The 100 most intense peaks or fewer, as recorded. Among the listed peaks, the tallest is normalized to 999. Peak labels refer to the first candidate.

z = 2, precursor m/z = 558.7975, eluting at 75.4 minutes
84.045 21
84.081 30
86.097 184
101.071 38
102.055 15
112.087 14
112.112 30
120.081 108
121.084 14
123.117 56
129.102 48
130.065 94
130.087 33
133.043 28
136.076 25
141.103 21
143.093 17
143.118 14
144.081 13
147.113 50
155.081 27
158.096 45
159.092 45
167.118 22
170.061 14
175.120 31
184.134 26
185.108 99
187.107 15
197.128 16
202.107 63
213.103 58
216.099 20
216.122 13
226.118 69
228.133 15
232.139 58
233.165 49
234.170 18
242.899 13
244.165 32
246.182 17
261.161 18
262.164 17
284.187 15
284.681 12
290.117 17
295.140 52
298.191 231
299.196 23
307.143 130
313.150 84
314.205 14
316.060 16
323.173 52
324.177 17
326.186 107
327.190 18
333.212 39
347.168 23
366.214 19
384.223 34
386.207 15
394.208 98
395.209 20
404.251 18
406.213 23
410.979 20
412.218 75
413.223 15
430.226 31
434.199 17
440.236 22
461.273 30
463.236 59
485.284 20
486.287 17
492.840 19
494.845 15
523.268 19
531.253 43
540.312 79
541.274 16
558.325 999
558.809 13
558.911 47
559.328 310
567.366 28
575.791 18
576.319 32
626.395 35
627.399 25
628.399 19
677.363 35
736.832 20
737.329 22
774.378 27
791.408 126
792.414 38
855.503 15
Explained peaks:
* 147.11 = y1
* 307.14 = y2
* 406.21 = y3
* 463.24 = y4
* 576.32 = y5
* 677.36 = y6
* 791.41 = y7
* 326.19 = b2
* 440.24 = b3
* 541.27 = b4
* 129.10 = y1-H2O
* 130.09 = y1-NH3
* 290.12 = y2-NH3
* 774.38 = y7-NH3
* 523.27 = b4-H2O
* 112.11 = a1
* 298.19 = a2
* 84.08 = immonium K-NH3
* 86.10 = immonium L/I
* 133.04 = immonium C(cam)
* 159.09 = immonium W
* 299.20 = a2 M+1
* 327.19 = b2 M+1
* 792.41 = y7 M+1
Assignment: [Delta:H(2)C(2)]-LWNTLGVC[Carbamidomethyl]K
Confidence: 0.80

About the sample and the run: Origin (species): Mus musculus. The proteins had been digested by trypsin. Instrument: Q Exactive HF (fragmentation by HCD).